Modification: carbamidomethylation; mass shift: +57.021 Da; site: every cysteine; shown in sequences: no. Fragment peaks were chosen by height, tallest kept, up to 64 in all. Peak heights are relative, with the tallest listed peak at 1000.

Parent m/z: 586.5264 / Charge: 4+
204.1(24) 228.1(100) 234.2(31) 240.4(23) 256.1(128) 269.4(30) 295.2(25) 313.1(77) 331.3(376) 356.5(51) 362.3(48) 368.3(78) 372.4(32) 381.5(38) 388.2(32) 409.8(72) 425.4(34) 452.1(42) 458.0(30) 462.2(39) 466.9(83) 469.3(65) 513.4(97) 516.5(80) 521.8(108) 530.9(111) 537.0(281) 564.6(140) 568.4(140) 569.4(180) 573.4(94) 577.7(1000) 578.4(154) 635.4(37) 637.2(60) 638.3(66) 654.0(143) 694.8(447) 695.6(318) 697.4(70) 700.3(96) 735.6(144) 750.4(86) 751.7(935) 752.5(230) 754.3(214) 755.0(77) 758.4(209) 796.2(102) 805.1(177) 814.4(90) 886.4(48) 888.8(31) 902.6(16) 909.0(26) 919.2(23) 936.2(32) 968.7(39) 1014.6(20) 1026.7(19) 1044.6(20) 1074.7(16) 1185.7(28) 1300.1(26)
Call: AYRDEDRVADDSNTPTFVSGK [0.99]
Chemical formula: C98H151N29O38; Calculated monoisotopic mass: 2342.0775 Da; Precursor mass error: -0.4 ppm; Explained intensity: 23%; Cleavages seen: 10 of 20; Source protein: Glucose-6-phosphate 1-dehydrogenase (zwf, A0A0H3KGM7); Neutral mass: 2342.076 Da
Fragment matches: 537.0 -> b(14)+++ or y(5) | 754.3 -> b(13)++ | 758.4 -> y(20)+++ | 569.4 -> b(15)+++ | 805.1 -> b(14)++ | 735.6 -> y(7) | 654.0 -> b(11)++ | 750.4 -> b(6) | 368.3 -> y(7)++ | 697.4 -> b(12)++ | 638.3 -> y(6) | 635.4 -> b(5) | 372.4 -> y(4)-H2O | 269.4 -> y(5)++ | 204.1 -> y(2)

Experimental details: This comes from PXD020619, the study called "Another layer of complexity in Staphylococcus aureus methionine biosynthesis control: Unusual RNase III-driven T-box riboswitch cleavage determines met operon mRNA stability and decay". The specimen is from Staphylococcus aureus subsp. aureus str. Newman. Glass-bead lysis, TCEP reduction, iodoacetamide alkylation, tryptic in-solution digest, C18 ZipTip desalting; nanoLC (20 cm C18, 180 min acetonitrile gradient) on Orbitrap Elite/Velos Pro, full scan at 60,000 resolution, top-20 CID MS/MS in ion trap. Sample conditions: strain: Newman; material: cells; medium: chemically defined medium without methionine; treatment: methionine addition after methionine deprivation; dose: 10 mM methionine. Enzyme: trypsin. Fragments were measured at unit resolution, so match them within 0.5 m/z.